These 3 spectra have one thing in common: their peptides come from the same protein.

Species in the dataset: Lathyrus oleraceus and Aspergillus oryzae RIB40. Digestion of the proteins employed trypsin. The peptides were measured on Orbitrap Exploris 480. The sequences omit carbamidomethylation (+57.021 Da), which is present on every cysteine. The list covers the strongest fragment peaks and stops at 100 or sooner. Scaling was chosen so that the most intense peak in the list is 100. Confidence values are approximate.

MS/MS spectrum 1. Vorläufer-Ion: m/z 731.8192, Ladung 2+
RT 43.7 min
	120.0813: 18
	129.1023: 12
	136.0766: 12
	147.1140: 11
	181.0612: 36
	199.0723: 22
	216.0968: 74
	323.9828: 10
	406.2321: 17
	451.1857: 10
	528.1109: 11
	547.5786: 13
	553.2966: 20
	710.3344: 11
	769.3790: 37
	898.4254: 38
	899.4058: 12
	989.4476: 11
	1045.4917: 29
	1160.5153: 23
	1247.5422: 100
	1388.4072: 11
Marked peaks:
  147.1140 y1 +K
  406.2321 y4 +STA
  553.2966 y5 +F
  769.3790 y7 +SE
  898.4254 y8 +E
  1045.4917 y9 +F
  1160.5153 y10 +D
  1247.5422 y11 +S
  216.0968 b2 +SQ
  129.1023 y1-18
  199.0723 b2-17
  451.1857 internal SEFS
  120.0813 immonium F
Candidate: SQSDFESEFSTAK (confident, 99%)

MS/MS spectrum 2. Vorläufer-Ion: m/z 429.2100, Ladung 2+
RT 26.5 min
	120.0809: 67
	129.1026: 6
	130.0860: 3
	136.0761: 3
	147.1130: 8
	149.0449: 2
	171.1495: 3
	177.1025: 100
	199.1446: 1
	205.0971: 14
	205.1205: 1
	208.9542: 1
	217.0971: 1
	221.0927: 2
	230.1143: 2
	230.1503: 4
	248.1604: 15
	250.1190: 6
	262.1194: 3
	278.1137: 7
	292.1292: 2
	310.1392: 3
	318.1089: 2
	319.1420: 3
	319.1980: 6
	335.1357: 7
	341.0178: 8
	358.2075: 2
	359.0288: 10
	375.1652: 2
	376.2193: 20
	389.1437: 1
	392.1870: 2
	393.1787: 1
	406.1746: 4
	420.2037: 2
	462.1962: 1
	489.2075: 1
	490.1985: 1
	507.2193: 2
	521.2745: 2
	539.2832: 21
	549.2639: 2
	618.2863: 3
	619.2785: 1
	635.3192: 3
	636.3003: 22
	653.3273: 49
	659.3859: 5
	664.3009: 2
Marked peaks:
  147.1130 y1 +K
  248.1604 y2 +T
  319.1980 y3 +A
  376.2193 y4 +G
  539.2832 y5 +Y
  653.3273 y6 +N
  205.0971 b2 +GF
  319.1420 b3 +N
  129.1026 y1-18
  130.0860 y1-17
  230.1503 y2-18
  358.2075 y4-18
  521.2745 y5-18
  635.3192 y6-18
  636.3003 y6-17
  392.1870 y7-17(2+)
  177.1025 a2
  420.2037 prec-18(2+)
  221.0927 internal YG
  230.1143 internal GAT
  250.1190 internal NY-28
  262.1194 internal FN
  278.1137 internal NY
  292.1292 internal YGA
  335.1357 internal NYG
  393.1787 internal YGAT
  406.1746 internal NYGA
  120.0809 immonium F
  136.0761 immonium Y
Candidate: GFNYGATK (confident, 99%)

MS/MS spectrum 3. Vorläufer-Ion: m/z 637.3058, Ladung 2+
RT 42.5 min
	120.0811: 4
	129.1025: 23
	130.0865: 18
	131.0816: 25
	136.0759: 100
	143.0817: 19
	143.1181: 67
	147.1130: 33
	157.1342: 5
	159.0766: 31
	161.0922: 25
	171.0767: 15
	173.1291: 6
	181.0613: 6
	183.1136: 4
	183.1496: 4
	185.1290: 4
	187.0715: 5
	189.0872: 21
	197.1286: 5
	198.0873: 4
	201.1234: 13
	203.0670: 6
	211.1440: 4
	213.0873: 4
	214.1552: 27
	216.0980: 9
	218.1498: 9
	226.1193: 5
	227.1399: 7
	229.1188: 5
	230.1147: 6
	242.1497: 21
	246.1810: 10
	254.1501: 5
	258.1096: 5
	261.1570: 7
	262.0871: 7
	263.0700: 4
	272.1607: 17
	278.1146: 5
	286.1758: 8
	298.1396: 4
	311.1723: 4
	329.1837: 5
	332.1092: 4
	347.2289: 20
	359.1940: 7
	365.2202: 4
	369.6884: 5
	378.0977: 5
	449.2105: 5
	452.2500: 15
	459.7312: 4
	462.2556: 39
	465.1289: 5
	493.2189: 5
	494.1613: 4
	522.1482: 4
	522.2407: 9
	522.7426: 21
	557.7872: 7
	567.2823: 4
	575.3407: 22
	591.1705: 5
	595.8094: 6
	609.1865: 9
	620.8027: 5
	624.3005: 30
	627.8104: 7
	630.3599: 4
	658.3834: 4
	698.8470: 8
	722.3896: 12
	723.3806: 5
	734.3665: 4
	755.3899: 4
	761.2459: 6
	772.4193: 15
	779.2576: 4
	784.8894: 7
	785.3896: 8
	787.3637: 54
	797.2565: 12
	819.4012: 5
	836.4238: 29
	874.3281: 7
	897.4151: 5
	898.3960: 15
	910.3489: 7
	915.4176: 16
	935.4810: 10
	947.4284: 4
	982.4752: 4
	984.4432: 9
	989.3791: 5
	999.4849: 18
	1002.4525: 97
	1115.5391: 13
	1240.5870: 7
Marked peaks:
  147.1130 y1 +K
  218.1498 y2 +A
  365.2202 y3 +F
  452.2500 y4 +S
  567.2823 y5 +D
  624.3005 y6 +G
  787.3637 y7 +Y
  915.4176 y8 +Q
  1002.4525 y9 +S
  1115.5391 y10 +I
  159.0766 b2 +SA
  272.1607 b3 +I
  359.1940 b4 +S
  129.1025 y1-18
  130.0865 y1-17
  201.1234 y2-17
  897.4151 y8-18
  898.3960 y8-17
  449.2105 y8-18(2+)
  984.4432 y9-18
  493.2189 y9-17(2+)
  254.1501 b3-18
  131.0816 a2
  157.1342 internal AI-28
  185.1290 internal AI
  198.0873 internal SQ-18
  203.0670 internal DS
  216.0980 internal SQ
  311.1723 internal ISQ-18
  329.1837 internal ISQ
  120.0811 immonium F
  136.0759 immonium Y
Candidate: SAISQYGDSFAK (confident, 99%)

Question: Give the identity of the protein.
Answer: Probable glucan endo-1,3-beta-glucosidase eglC (eglC, Q2UUZ1, Aspergillus oryzae).

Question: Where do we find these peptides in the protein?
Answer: GFNYGATK (22-29), SQSDFESEFSTAK (36-48), SAISQYGDSFAK (107-118).

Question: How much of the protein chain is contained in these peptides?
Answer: Covered residues: 33/463 (7%).